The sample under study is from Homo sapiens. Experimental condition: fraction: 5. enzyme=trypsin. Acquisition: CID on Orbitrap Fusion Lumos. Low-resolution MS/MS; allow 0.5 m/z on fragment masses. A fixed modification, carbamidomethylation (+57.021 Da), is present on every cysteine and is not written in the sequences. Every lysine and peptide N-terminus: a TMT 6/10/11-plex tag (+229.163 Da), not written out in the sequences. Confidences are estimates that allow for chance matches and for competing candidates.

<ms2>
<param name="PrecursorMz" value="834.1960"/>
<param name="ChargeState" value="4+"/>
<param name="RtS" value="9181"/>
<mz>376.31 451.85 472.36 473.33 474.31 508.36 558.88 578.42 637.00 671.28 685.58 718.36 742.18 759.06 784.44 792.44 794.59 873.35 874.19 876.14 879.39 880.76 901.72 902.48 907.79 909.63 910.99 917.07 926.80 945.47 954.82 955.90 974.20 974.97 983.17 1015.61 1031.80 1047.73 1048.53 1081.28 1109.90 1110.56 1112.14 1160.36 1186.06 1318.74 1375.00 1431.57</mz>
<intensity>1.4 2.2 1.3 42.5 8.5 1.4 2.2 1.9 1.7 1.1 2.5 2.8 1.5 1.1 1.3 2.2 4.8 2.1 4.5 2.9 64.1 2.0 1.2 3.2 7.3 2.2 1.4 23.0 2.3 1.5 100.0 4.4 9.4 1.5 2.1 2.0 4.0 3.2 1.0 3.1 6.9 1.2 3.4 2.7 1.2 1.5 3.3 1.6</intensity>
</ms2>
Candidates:
1. SGTDGAIALTGVDEAYTLEEFQHLLPK | near certain
Formula: C144[13C]8H239N33[15N]2O48
Mass error: +0.1 ppm
Explained intensity: 38%
Bond coverage: 14 of 26
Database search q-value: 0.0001
Protein: Xaa-Pro aminopeptidase 3 (XPNPEP3, Q9NQH7)
Protein positions: 168-194
Neutral mass: 3332.755 Da
Residues the ladder does not order: S1-A6, I7-A8, D13-A15, F21-L24, P26-K27
Annotation:
y2: 473.33
y11^2: 792.44
y12^2: 874.19
y15^2: 1031.80
y16^2: 1081.28
y17^2: 1109.90
y18^2: 1160.36
b6: 718.36
b8: 902.48
b15^2: 794.59
b16^2: 876.14
b17^2: 926.80
b18^2: 983.17
b19^2: 1047.73
b20^2: 1112.14
b24^2: 1375.00
b24^3 or b17-18^2: 917.07
y14^2 or b18-18^2: 974.20
y2 13C: 474.31